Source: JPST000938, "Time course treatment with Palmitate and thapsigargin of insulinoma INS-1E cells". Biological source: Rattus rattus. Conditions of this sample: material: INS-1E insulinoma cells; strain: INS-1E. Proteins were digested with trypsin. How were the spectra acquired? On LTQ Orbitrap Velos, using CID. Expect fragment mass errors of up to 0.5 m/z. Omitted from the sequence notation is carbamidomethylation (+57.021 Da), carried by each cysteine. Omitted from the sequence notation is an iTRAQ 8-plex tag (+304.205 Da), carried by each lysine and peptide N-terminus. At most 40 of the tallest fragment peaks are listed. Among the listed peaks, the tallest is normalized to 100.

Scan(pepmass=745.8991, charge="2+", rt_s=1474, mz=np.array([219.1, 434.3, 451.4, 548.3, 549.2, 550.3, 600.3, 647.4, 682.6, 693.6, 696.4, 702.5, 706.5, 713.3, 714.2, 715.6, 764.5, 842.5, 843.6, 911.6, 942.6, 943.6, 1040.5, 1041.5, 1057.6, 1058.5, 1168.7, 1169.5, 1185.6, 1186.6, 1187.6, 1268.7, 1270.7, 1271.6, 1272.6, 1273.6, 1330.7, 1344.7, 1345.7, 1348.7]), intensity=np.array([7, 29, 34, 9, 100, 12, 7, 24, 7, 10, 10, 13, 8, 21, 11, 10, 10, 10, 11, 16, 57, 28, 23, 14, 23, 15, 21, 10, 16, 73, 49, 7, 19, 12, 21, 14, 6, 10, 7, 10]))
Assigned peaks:
| m/z | ion |
|---|---|
| 451.4 | y1 |
| 942.6 | y5 |
| 1057.6 | y6 |
| 434.3 | b1 |
| 549.2 | b2 |
| 764.5 | b4 |
| 911.6 | b5 |
| 1040.5 | b6 |
| 550.3 | b2 13C |
| 943.6 | y5 13C |
| 1041.5 | b6 13C |
| 1058.5 | y6 13C |
Candidate: EDSQFEK
Posterior probability: 98%
Precursor error: -2.5 ppm
Intensity explained: 45%
Protein match: MKI67 FHA domain-interacting nucleolar phosphoprotein (Nifk, Q5RJM0)
Order taken from the database: S3-Q4